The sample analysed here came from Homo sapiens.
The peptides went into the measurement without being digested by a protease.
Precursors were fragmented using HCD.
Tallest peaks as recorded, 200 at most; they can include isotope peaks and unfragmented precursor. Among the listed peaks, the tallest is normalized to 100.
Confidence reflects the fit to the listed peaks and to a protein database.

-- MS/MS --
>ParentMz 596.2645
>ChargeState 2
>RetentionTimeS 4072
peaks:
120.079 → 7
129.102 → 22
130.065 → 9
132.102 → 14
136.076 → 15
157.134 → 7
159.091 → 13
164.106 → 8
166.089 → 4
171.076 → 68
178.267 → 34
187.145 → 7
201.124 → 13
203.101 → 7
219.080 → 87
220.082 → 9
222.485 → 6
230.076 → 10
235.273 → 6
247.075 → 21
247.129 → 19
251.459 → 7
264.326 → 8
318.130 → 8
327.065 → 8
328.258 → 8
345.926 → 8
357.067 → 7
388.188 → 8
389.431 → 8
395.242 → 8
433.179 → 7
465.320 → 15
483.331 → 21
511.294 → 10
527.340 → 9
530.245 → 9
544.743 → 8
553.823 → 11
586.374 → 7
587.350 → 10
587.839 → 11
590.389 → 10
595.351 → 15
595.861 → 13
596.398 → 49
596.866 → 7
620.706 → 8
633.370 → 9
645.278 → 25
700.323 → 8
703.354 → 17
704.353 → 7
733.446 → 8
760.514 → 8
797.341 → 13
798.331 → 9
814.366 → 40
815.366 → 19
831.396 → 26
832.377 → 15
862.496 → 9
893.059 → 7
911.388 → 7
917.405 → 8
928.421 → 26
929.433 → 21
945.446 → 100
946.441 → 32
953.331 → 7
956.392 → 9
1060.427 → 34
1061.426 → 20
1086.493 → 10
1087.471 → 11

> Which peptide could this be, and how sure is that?
DMNQRWNDL
Confidence: firm

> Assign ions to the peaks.
945.446 (y7); 219.080 (a2); 1060.427 (b8); 928.421 (y7-NH3); 645.278 (b5); 929.433 (y7-NH3 13C); 247.075 (b2); 1061.426 (b8 13C); 247.129 (y2); 703.354 (y5); 132.102 (y1); 159.091 (immonium W); 220.082 (a2 13C); 704.353 (y5 13C)